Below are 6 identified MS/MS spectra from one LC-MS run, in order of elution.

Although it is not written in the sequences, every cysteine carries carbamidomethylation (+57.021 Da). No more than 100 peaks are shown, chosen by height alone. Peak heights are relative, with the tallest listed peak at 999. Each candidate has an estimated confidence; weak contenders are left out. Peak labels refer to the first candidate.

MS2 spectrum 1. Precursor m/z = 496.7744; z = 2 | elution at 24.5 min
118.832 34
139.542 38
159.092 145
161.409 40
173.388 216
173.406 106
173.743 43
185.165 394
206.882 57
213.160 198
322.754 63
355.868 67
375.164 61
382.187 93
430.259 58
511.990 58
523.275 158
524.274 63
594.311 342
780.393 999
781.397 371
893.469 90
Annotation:
- y5, 523.275
- y6 +A, 594.311
- y7 +W, 780.393
- y8 +L, 893.469
- b2 +VL, 213.160
- y7-NH3++, 382.187
- a2, 185.165
- imm W, 159.092
- y5 iso1, 524.274
- y7 iso1, 781.397
Peptide matches:
1. VLWASTSTK - 0.99
Explained intensity: 77% | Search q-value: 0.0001

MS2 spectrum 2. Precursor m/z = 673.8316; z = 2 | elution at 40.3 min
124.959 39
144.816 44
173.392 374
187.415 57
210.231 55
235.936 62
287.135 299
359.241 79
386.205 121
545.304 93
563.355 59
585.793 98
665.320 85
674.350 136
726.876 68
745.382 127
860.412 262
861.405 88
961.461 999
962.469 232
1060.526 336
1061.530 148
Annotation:
- y3 +AIR, 359.241
- y5 +AD, 545.304
- y7 +AE, 745.382
- y8 +D, 860.412
- y9 +T, 961.461
- y10 +V, 1060.526
- b3 +TGQ, 287.135
- b4 +V, 386.205
- y11-H2O++, 585.793
- precursor-NH3++, 665.320
- y9 iso1, 962.469
- y10 iso1, 1061.530
Peptide matches:
1. TGQVTDAEADAIR - 0.99
Explained intensity: 75% | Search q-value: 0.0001

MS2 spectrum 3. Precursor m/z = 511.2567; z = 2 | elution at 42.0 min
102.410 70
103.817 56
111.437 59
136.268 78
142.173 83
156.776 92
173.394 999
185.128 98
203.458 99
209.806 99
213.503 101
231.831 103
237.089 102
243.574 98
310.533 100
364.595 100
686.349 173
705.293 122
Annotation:
- y2 +M[Oxidation]A, 237.089
- b2 +IA, 185.128
- b7, 686.349
Peptide matches:
1. IAAAIMDVM[Oxidation]A - 0.90
Explained intensity: 14% | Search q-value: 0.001

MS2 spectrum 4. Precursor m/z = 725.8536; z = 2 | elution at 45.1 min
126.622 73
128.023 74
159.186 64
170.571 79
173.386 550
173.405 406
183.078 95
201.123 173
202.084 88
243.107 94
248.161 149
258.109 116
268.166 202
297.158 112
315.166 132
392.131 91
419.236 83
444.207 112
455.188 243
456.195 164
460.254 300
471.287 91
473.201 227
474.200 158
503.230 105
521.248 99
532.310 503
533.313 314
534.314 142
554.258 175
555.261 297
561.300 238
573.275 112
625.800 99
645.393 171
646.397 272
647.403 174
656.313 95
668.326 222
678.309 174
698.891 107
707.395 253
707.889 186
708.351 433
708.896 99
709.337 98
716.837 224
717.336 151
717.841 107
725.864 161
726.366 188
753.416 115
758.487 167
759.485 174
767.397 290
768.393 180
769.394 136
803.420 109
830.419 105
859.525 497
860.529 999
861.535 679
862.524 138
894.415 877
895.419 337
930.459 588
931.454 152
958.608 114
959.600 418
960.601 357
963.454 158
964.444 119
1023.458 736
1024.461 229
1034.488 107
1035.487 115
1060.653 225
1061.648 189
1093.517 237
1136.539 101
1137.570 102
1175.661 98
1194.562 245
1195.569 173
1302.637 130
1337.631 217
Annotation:
- y4, 460.254
- y5 +T, 561.300
- y7 +WM[Oxidation], 894.415
- y8 +E, 1023.458
- y9 +L, 1136.539
- y10++ +N, 625.800
- y11 +S, 1337.631
- b2 +IS, 201.123
- b3 +N, 315.166
- y7-CH4SO, 830.419
- y8-H2O++, 503.230
- b3-H2O, 297.158
- precursor-H2O++, 716.837
- internal SNLE, 444.207
- precursor-H2O++ iso1, 717.336
- precursor-H2O++ iso2, 717.841
- y7 iso1, 895.419
- y8 iso1, 1024.461
Peptide matches:
1. ISNLEWM[Oxidation]TPSTR - 0.99
Explained intensity: 23% | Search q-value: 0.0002
Further peaks fit a co-eluting peptide: AGQTYYVFTGDTK, 2+, precursor 725.85. Ions: y2 248.161, y6 668.326, y7 767.397, y8 930.459, y9 1093.517, y10 1194.562

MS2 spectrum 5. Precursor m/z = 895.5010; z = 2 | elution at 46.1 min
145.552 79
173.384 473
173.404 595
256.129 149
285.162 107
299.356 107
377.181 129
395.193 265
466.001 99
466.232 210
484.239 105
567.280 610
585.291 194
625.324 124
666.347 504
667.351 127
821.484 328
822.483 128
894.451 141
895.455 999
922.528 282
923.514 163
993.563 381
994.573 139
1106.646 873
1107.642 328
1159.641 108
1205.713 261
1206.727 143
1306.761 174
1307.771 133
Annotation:
- y7, 821.484
- y8 +T, 922.528
- y9 +A, 993.563
- y10 +I, 1106.646
- y11 +V, 1205.713
- y12 +T, 1306.761
- b5, 484.239
- b6 +T, 585.291
- b4-H2O, 395.193
- b5-H2O, 466.232
- b6-H2O, 567.280
- b7-H2O, 666.347
- b7-H2O iso1, 667.351
- y7 iso1, 822.483
- y9 iso1, 994.573
- y10 iso1, 1107.642
- y12 iso1, 1307.771
Peptide matches:
1. [Gln->pyro-Glu]-QVTTATVIATPSTLYIK - 0.90
Explained intensity: 60% | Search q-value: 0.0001

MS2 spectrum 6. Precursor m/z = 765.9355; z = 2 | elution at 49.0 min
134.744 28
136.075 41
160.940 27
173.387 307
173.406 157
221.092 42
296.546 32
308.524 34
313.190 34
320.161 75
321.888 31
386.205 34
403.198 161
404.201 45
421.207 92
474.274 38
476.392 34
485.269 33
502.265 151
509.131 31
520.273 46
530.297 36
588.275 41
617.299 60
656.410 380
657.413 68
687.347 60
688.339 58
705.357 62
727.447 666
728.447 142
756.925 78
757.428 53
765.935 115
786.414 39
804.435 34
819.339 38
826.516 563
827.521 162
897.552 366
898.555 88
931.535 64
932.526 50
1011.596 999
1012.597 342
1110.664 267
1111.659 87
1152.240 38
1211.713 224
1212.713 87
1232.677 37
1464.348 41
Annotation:
- y6, 656.410
- y7 +A, 727.447
- y8 +V, 826.516
- y9 +A, 897.552
- y10 +N, 1011.596
- y11 +V, 1110.664
- y12 +T, 1211.713
- b2 +YG, 221.092
- b3 +V, 320.161
- b4 +T, 421.207
- b5 +V, 520.273
- b7 +NA, 705.357
- b4-H2O, 403.198
- b5-H2O, 502.265
- b6-NH3, 617.299
- b7-H2O, 687.347
- b8-H2O, 786.414
- precursor-H2O++, 756.925
- precursor++, 765.935
- internal TVNA, 386.205
- imm Y, 136.075
- b4-H2O iso1, 404.201
- y6 iso1, 657.413
- y7 iso1, 728.447
- precursor-H2O++ iso1, 757.428
- y8 iso1, 827.521
- y9 iso1, 898.555
- y10 iso1, 1012.597
- y11 iso1, 1111.659
- y12 iso1, 1212.713
Peptide matches:
1. YGVTVNAVAPVALTR - 0.99
Explained intensity: 82% | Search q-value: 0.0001

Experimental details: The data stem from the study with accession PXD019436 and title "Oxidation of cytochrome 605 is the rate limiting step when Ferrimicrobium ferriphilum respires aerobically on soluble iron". Sample: Ferrimicrobium acidiphilum DSM 19497. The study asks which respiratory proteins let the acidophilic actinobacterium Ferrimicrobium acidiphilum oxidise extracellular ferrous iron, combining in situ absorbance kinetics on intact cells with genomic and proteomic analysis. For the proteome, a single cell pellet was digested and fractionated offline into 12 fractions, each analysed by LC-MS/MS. Recorded for this sample: run type: fraction series; strain: DSM 19497; material: cells; fraction: basic reverse phase fraction 12. Protein cleavage by trypsin. Fragmentation: HCD; instrument: Orbitrap Fusion.